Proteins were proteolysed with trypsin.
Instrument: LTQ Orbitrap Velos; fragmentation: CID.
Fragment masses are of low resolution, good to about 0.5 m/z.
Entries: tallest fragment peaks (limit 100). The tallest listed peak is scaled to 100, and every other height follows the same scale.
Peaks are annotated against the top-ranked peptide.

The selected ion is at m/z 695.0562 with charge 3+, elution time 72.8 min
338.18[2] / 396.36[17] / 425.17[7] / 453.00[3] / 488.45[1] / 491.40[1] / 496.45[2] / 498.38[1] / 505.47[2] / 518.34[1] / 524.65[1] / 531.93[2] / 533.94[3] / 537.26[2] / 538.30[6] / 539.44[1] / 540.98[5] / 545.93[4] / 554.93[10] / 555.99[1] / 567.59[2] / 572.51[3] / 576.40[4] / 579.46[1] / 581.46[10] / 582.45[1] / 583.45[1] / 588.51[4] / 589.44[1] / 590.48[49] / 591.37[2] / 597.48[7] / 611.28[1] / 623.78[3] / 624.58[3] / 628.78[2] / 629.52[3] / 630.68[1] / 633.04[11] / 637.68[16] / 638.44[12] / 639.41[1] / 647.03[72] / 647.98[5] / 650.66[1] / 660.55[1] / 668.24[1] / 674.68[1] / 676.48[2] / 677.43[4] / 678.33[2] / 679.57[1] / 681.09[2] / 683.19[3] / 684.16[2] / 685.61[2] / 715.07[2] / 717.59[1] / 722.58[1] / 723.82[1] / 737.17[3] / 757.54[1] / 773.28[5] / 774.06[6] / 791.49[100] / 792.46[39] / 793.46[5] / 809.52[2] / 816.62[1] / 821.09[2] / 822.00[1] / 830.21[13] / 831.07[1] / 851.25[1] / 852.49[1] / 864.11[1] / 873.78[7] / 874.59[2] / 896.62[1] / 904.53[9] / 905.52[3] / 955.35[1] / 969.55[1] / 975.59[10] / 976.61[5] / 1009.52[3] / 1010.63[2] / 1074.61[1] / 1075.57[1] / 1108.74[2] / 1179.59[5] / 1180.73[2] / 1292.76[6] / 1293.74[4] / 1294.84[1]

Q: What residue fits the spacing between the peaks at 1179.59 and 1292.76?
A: Observed 113.17, residue mass 113.08, matched to leucine or isoleucine (L/I).

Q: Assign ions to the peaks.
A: 791.49 is y7; 647.03 is b13^2+; 590.48 is b12^2+; 792.46 is y7 isotope; 396.36 is y7^2+ or b8-H2O^2+; 830.21 is b17^2+; 581.46 is b12-H2O^2+; 975.59 is y9; 554.93 is b11^2+; 904.53 is y8; 425.17 is y3; 1292.76 is b13; 538.30 is y4; 1179.59 is b12; 677.43 is y6-NH3; 545.93 is b11-H2O^2+; 1293.74 is b13 isotope; 905.52 is y8 isotope; 1009.52 is b10; 496.45 is b10-H2O^2+; 1180.73 is b12 isotope; 678.33 is y6-NH3 isotope; 1010.63 is b10 isotope; 539.44 is y4 isotope

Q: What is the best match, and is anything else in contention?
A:
  LGDHISVSSLVALPGVLSYR, probability 0.99

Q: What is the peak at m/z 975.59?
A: Ion: y9. m/z: 975.59. Corresponds to the last 9 residues (ALPGVLSYR), charge 1+.

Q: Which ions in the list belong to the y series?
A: y3, y4, y7, y8 and y9.

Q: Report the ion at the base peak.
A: For m/z 791.49, the assignment is y7: the last 7 residues (PGVLSYR), charge 1+.